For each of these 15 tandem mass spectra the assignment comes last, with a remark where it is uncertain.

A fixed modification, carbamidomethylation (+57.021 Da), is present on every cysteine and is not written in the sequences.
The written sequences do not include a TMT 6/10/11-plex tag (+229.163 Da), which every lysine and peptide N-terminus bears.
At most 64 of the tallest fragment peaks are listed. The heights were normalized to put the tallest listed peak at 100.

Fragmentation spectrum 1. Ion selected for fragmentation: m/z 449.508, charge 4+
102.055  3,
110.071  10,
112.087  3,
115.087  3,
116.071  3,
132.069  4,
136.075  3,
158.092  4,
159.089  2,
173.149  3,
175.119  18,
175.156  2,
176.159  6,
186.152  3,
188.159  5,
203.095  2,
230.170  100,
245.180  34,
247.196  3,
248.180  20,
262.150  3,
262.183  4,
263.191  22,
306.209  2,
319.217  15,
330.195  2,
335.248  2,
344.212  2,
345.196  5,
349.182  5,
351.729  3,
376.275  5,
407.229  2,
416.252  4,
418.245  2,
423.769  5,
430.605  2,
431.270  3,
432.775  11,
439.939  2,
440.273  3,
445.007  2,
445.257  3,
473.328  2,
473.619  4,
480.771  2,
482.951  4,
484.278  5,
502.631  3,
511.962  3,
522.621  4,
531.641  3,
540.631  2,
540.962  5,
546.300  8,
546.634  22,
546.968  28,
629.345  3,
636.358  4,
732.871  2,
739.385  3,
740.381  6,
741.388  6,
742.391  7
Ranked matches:
* DKEEKESSR, near certain, 99%
Order taken from the database: none
Labelled peaks: intact tag (230.170), y1 (175.119), b1 (345.196), y8(3+) (484.278), y3 (349.182), y1-NH3 (158.092), b6(3+) (482.951), b3(2+) (416.252), b2(2+) (351.729), imm. E (102.055), b7(3+) (511.962), precursor-NH3(4+) (445.257), y2 (262.150), imm. R-NH3 (112.087), b5(3+) isotope (440.273), y5(2+) (418.245), b5(3+) (439.939), precursor-H2O(4+) (445.007), b4(2+) (480.771)

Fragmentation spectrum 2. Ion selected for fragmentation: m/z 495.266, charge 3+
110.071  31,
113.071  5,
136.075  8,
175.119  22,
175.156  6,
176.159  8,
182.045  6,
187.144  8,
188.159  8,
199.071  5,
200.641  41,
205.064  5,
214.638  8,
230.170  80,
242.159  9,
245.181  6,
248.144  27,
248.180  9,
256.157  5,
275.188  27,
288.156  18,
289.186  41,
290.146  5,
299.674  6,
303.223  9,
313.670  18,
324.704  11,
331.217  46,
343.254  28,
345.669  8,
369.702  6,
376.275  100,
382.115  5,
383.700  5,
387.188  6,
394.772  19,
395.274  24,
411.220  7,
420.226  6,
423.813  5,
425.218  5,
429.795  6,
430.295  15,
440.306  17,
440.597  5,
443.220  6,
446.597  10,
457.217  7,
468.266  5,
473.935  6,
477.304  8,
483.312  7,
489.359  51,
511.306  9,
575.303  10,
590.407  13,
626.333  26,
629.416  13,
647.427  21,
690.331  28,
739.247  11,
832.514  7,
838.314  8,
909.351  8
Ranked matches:
* TPM(+15.99)DM(+15.99)GTIK, near certain, 99%
Order taken from the database: P2-M3
Labelled peaks: y1 (376.275), intact tag (230.170), y2 (489.359), b1 (331.217), b4 (690.331), b4-CH4SO (626.333), y4 (647.427), y3 (590.407), y4-H2O (629.416), b3 (575.303), a1 (303.223), b3-CH4SO (511.306), y2(2+) (245.181), precursor-CH4SO(3+) (473.935)

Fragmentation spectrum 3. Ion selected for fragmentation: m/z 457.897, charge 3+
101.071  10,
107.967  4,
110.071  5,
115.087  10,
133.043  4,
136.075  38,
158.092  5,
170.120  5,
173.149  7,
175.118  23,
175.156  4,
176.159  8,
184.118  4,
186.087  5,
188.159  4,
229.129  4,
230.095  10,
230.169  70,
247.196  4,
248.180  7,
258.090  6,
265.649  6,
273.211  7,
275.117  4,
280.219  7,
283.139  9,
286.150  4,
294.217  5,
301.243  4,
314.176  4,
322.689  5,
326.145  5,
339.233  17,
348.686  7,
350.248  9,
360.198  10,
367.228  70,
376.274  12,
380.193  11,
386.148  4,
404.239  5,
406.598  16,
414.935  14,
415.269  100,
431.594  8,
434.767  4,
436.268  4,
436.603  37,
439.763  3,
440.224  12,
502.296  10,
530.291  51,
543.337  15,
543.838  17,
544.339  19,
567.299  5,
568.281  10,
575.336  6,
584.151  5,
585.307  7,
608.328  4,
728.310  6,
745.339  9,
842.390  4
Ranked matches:
* HYPCQPGQR, near certain, 99%
Order taken from the database: G7-Q8
Labelled peaks: intact tag (230.169), b1 (367.228), b2 (530.291), imm. Y (136.075), y1 (175.118), a1 (339.233), y4-NH3 (440.224), a2 (502.296), y5-NH3 (568.281), y3 (360.198), imm. Q (101.071), y6 (745.339), internal QPG (283.139), y5 (585.307), b2(2+) (265.649), y6-NH3 (728.310), imm. H (110.071), y1-NH3 (158.092), b1(2+) (184.118), b3(2+) (314.176), imm. C(cam) (133.043), internal PCQ (386.148), y4(2+) (229.129), y2-NH3 (286.150), y7 (842.390)

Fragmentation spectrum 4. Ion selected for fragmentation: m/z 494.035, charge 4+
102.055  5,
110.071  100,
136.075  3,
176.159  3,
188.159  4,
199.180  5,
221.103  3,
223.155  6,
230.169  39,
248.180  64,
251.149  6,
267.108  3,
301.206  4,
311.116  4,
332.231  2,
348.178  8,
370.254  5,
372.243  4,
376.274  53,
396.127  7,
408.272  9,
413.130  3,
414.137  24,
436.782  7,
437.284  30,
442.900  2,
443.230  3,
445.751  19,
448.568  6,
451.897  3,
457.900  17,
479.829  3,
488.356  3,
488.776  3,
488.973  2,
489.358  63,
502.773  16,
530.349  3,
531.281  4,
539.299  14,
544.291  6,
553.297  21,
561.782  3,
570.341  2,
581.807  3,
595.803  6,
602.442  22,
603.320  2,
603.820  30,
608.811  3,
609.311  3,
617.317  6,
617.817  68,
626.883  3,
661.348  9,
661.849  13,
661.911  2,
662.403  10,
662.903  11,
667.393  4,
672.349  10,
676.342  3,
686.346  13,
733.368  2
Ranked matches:
* SAVM(+15.99)STGNQLLHLK, toss-up, 45%
* SAVM(+15.99)STGNQLHLLK, long shot, 15%
Labelled peaks (best match): imm. H (110.071), y2 (489.358), y1 (376.274), intact tag (230.169), y4(2+) (370.254), y9(2+) (626.883), b4-CH4SO (570.341)

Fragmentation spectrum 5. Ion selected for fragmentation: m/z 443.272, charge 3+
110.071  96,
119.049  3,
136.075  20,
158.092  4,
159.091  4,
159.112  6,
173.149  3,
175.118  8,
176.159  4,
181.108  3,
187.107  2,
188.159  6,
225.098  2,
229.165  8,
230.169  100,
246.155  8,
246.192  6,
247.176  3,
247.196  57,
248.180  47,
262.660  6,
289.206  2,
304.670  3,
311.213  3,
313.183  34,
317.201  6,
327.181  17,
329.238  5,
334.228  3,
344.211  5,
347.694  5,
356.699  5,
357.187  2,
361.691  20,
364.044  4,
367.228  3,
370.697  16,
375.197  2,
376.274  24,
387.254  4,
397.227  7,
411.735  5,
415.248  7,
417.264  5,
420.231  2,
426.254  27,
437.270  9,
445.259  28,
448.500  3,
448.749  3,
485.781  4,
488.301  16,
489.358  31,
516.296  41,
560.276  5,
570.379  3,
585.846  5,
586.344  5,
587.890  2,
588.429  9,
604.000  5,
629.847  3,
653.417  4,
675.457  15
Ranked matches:
* SQAHSVLK, near certain, 99%
Order taken from the database: none
Labelled peaks: intact tag (230.169), imm. H (110.071), b3 (516.296), y2 (489.358), b2 (445.259), y1 (376.274), b5-H2O(2+) (361.691), b4(2+) (327.181), b5(2+) (370.697), a3 (488.301), y4 (675.457), y3 (588.429), precursor-H2O(3+) (437.270), b1 (317.201), internal SV-CO (159.112), a2 (417.264), internal HS (225.098), b6(2+) (420.231), internal SV (187.107), a1 (289.206)

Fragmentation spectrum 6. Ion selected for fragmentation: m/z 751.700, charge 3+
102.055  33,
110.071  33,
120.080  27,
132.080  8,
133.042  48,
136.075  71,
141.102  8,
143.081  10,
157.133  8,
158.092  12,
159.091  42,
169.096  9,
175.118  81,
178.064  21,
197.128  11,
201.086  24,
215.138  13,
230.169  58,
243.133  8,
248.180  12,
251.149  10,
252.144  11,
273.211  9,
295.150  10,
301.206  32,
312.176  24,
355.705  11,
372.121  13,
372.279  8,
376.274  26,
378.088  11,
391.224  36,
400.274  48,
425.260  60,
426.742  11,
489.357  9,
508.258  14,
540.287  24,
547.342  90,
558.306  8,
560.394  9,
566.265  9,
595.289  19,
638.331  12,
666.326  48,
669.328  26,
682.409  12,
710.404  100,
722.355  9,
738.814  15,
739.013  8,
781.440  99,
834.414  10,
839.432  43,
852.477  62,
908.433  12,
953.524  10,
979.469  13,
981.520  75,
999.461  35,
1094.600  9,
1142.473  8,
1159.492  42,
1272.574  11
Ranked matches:
* AVFYAAEICCGLEDLHR, near certain, 99%
Order taken from the database: G11-L12
Labelled peaks: b4 (710.404), b5 (781.440), b3 (547.342), y1 (175.118), b7 (981.520), imm. Y (136.075), b6 (852.477), y3 (425.260), intact tag (230.169), b2 (400.274), imm. C(cam) (133.042), y7 (839.432), y9 (1159.492), y8 (999.461), imm. E (102.055), imm. H (110.071), b1 (301.206), imm. F (120.080), y5 (669.328), internal AE (201.086), y4 (540.287), y2 (312.176), internal EI-CO (215.138), y1-NH3 (158.092), a4 (682.409), internal CCG (378.088), y10 (1272.574), a7 (953.524), internal LH (251.149), y2-NH3 (295.150), internal AA (143.081), b8 (1094.600), a1 (273.211), a2 (372.279), internal EI (243.133), y9-NH3 (1142.473)

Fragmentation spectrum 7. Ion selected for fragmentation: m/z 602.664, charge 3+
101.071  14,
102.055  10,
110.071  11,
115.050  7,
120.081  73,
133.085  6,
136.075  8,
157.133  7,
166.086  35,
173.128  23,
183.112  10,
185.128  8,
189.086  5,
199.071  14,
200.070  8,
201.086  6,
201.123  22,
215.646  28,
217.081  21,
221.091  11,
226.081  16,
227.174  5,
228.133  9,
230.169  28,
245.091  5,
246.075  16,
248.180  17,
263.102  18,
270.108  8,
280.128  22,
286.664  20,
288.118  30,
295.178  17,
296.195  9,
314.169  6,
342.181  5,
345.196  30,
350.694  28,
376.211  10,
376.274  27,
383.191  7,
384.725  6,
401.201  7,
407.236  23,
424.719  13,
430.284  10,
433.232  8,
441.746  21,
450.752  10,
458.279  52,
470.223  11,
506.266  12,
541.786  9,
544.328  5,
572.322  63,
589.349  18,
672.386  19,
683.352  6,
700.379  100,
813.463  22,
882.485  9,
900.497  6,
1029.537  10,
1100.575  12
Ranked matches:
* DINQLSEALLSLNF, near certain, 99%
Order taken from the database: L9-L12
Labelled peaks: b4 (700.379), imm. F (120.081), b3 (572.322), b2 (458.279), y1 (166.086), internal SEA (288.118), b1 (345.196), intact tag (230.169), internal LS-CO (173.128), y2 (280.128), b5 (813.463), internal LS (201.123), internal SE (217.081), a4 (672.386), y2-NH3 (263.102), imm. Q (101.071), internal SE-H2O (199.071), b8 (1100.575), internal LS-H2O (183.112), imm. E (102.055), b7 (1029.537), a2 (430.284), internal IN (228.133), b6-H2O (882.485), internal AL (185.128), internal SEA-H2O (270.108), internal LSEA (401.201), internal AL-CO (157.133), b4-NH3 (683.352), internal EA (201.086), b6 (900.497), internal EAL (314.169), internal LL (227.174), internal SE-CO (189.086), a3 (544.328)

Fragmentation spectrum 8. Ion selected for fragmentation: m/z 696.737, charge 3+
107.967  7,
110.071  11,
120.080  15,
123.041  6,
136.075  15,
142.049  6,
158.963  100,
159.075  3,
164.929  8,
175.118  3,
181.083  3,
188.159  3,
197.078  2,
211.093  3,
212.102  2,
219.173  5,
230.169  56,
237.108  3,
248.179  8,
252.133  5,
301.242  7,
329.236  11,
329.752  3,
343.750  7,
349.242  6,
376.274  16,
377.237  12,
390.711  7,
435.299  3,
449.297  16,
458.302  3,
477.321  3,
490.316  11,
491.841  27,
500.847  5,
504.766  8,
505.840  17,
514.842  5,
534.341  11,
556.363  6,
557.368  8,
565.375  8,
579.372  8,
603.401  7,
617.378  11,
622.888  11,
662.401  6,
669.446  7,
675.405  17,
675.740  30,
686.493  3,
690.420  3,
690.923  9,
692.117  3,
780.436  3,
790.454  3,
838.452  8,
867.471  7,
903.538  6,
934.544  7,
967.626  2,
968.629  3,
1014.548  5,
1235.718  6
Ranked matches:
* VKPNIFSYM(+15.99)GTK, near certain, 99%
Order taken from the database: P3-N4, Y8-M9
Labelled peaks: intact tag (230.169), precursor-CH4SO(3+) isotope (675.740), precursor-CH4SO(3+) (675.405), b5(2+) (505.840), b4(2+) (449.297), y1 (376.274), imm. F (120.080), imm. Y (136.075), b1 (329.236), y3 (534.341), b7(2+) (622.888), y4-CH4SO (617.378), b6(2+) (579.372), a1 (301.242), y6-CH4SO (867.471), b2(2+) (343.750), y5-CH4SO (780.436), y2 (477.321), b2 (686.493)

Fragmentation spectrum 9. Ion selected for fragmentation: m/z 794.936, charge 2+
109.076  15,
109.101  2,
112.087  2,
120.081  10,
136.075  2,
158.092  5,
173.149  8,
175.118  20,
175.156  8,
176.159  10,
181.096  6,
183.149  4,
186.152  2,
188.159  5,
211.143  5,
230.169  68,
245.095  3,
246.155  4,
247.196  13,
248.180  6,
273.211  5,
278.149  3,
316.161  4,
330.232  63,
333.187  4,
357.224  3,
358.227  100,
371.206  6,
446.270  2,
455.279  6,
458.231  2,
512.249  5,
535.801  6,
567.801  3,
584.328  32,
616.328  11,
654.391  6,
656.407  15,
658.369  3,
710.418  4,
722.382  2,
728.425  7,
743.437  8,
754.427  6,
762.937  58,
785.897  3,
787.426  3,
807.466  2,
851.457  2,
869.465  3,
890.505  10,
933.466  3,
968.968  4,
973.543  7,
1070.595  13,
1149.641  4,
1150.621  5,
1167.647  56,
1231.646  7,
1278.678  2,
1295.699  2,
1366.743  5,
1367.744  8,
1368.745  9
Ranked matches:
* QPPM(+15.99)FSPLISAR, near certain, 99%
Order taken from the database: P3-M4, P7-L8
Labelled peaks: b1 (358.227), intact tag (230.169), a1 (330.232), precursor-CH4SO(2+) (762.937), y11-CH4SO (1167.647), y11-CH4SO(2+) (584.328), y1 (175.118), y6 (656.407), y10-CH4SO (1070.595), y11(2+) (616.328), y8 (890.505), imm. F (120.081), y7 (743.437), y9-CH4SO (973.543), y11 (1231.646), y10-CH4SO(2+) (535.801), b2 (455.279), y1-NH3 (158.092), y2 (246.155), y3 (333.187), y3-NH3 (316.161), y10(2+) (567.801), b6-CH4SO (869.465), b6 (933.466), y4 (446.270), imm. R-NH3 (112.087)

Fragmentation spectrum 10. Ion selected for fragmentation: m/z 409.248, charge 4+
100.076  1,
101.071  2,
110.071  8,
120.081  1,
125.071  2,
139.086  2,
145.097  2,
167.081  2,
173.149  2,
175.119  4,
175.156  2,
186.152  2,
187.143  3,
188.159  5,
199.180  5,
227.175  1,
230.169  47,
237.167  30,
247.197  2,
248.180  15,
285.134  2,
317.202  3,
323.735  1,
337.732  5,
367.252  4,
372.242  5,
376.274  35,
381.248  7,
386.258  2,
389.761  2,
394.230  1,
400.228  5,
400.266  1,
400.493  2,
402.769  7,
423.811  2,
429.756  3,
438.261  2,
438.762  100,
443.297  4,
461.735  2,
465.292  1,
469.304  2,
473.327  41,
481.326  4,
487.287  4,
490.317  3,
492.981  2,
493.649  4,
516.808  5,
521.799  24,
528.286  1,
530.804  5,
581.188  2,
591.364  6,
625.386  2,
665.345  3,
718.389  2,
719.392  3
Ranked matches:
* SKSDPSTPK, near certain, 99%
Order taken from the database: none
Labelled peaks: b4(2+) (438.762), intact tag (230.169), y2 (473.327), y1 (376.274), y2(2+) (237.167), b6-H2O(2+) (521.799), b3(2+) (381.248), b2(2+) (337.732), b6(2+) (530.804), b3-H2O(2+) (372.242), b5(2+) (487.287), b4-H2O(2+) (429.756), b1 (317.202)

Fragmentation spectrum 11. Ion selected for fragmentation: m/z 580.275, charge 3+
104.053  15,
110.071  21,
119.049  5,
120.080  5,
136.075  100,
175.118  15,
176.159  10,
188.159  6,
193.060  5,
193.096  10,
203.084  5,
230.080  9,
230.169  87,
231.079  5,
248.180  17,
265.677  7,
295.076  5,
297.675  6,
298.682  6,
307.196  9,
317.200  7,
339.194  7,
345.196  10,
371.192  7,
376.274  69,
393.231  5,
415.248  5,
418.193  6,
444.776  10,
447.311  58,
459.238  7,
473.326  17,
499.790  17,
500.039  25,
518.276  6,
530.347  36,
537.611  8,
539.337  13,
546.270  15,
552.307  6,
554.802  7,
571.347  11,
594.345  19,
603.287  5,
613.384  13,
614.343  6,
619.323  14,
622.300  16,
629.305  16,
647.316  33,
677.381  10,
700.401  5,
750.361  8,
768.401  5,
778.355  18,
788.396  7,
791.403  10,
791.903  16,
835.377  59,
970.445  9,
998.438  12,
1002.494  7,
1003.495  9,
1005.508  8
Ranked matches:
* DNSTMGYM(+15.99)M(+15.99)AK, near certain, 99%
Order taken from the database: none
Labelled peaks: imm. Y (136.075), intact tag (230.169), y1 (376.274), b6 (835.377), y2 (447.311), y3-CH4SO (530.347), b4 (647.316), y3 (594.345), b5 (778.355), b4-H2O (629.305), b3 (546.270), imm. M (104.053), a4 (619.323), b7 (998.438), y4-CH4SO (677.381), b1 (345.196), a7 (970.445), a5 (750.361), y4(2+) (371.192), b2 (459.238), y3-CH4SO(2+) (265.677), y4-CH4SO(2+) (339.194), a1 (317.200), a3 (518.276), y3(2+) (297.675), internal M(+15.99)M(+15.99) (295.076)

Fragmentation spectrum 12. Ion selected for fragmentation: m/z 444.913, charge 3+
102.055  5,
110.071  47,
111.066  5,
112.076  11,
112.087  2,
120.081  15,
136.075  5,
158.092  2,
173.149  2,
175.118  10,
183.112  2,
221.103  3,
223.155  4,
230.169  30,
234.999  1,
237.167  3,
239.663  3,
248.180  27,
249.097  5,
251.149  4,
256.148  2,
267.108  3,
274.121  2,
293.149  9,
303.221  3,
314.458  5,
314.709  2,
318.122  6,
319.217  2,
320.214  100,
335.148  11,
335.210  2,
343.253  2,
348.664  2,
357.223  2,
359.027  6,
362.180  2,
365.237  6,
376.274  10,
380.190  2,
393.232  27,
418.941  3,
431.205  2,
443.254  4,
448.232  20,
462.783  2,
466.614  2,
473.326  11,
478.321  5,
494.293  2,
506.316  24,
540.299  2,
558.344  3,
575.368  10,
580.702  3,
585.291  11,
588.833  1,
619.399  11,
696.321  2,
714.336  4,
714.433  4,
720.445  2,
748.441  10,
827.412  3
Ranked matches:
* YILEHLCR, near certain, 99%
Order taken from the database: none
Labelled peaks: imm. H (110.071), intact tag (230.169), b1 (393.232), b2 (506.316), y3 (448.232), y2 (335.148), b3 (619.399), y4 (585.291), y1 (175.118), b4 (748.441), y4(2+) (293.149), a1 (365.237), y2-NH3 (318.122), a2 (478.321), imm. E (102.055), imm. Y (136.075), internal EH-H2O (249.097), y5 (714.336), internal HL-CO (223.155), internal HL (251.149), b5(2+) (443.254), internal EH (267.108), y6 (827.412), y3-NH3 (431.205), internal LC (274.121), y5-H2O(2+) (348.664), a4 (720.445), y1-NH3 (158.092), internal LEH-H2O (362.180), y5-H2O (696.321), imm. R-NH3 (112.087), internal LEH (380.190)

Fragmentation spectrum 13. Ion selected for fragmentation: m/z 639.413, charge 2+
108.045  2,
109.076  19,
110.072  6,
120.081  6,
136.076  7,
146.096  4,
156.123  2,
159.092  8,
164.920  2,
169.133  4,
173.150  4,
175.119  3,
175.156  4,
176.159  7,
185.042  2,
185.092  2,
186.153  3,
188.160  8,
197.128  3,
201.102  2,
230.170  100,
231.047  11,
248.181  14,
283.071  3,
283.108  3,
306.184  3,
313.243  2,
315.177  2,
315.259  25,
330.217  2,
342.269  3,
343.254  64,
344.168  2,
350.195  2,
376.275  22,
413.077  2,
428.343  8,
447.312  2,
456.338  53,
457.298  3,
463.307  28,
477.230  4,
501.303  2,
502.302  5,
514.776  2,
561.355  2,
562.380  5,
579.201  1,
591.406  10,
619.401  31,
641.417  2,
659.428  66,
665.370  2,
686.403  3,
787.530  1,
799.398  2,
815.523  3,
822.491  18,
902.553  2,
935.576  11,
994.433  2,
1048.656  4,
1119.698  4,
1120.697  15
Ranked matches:
* LLYPVSK, near certain, 99%
Order taken from the database: none
Labelled peaks: intact tag (230.170), y4 (659.428), b1 (343.254), b2 (456.338), b3 (619.401), y2 (463.307), a1 (315.259), y1 (376.275), y5 (822.491), y6 (935.576), a3 (591.406), a2 (428.343), imm. Y (136.076), y3 (562.380), internal PV-CO (169.133), b5 (815.523), internal PV (197.128), y4-H2O (641.417), y4(2+) (330.217), b6 (902.553), a5 (787.530)

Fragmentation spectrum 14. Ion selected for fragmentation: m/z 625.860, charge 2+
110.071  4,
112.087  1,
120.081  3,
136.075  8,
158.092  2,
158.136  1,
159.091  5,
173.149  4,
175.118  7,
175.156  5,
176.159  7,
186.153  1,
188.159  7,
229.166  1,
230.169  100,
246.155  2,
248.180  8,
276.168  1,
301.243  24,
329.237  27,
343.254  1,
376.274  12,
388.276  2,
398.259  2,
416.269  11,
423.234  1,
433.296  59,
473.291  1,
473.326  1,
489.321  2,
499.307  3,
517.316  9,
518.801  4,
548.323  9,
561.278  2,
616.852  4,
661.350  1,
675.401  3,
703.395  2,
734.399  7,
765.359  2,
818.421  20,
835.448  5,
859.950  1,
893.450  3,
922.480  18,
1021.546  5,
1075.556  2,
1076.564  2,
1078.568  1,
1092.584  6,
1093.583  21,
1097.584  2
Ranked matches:
* VSTWDGK, near certain, 99%
Order taken from the database: none
Labelled peaks: intact tag (230.169), y2 (433.296), b1 (329.237), a1 (301.243), b5 (818.421), y6 (922.480), y1 (376.274), b2 (416.269), y3 (548.323), b3 (517.316), y4 (734.399), y5 (835.448), imm. W (159.091), precursor-H2O(2+) (616.852), b3-H2O (499.307), a4 (675.401), a2 (388.276), b4 (703.395), b2-H2O (398.259), a3 (489.321)

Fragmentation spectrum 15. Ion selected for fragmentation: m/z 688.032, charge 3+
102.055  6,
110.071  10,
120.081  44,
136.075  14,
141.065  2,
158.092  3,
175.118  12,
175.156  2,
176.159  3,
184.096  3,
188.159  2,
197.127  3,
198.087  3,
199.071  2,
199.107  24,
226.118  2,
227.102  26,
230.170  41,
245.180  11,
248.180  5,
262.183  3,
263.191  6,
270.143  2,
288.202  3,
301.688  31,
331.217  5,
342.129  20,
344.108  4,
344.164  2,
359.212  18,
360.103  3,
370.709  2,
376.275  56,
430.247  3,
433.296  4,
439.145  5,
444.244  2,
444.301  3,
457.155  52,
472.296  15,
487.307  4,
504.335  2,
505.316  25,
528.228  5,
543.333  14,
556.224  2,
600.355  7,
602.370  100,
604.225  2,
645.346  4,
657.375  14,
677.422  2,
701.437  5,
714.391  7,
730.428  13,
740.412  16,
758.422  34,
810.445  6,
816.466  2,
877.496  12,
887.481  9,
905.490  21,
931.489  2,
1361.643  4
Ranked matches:
* ELAGGTFPEDDVPEK, very likely, 90%
Order taken from the database: P8-E9
Labelled peaks: y3 (602.370), y1 (376.275), internal PEDD (457.155), imm. F (120.081), intact tag (230.170), b6 (758.422), y3(2+) (301.688), internal PE (227.102), y2 (505.316), internal PE-CO (199.107), b7 (905.490), internal PED (342.129), b1 (359.212), b6-H2O (740.412), b2 (472.296), b3 (543.333), b5 (657.375), a6 (730.428), a7 (877.496), b7-H2O (887.481), b4 (600.355), imm. E (102.055), y4 (701.437), a1 (331.217), b11 (1361.643), y2-H2O (487.307), internal EDD (360.103), a2 (444.301), internal VP (197.127), y5 (816.466), y6 (931.489), internal PEDDV (556.224)

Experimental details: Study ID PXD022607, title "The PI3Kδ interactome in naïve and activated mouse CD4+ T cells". The origin of the sample is Mus musculus. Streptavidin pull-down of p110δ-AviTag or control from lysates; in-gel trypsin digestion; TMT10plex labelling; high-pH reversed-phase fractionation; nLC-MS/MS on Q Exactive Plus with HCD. Experimental condition: material: CD4+ T cell blasts; extract: streptavidin affinity purification; mixed: p110δ-AviTag vs control pull-down, unstimulated vs TCR-stimulated. enzyme=trypsin. Instrument and fragmentation method: Q Exactive Plus, HCD.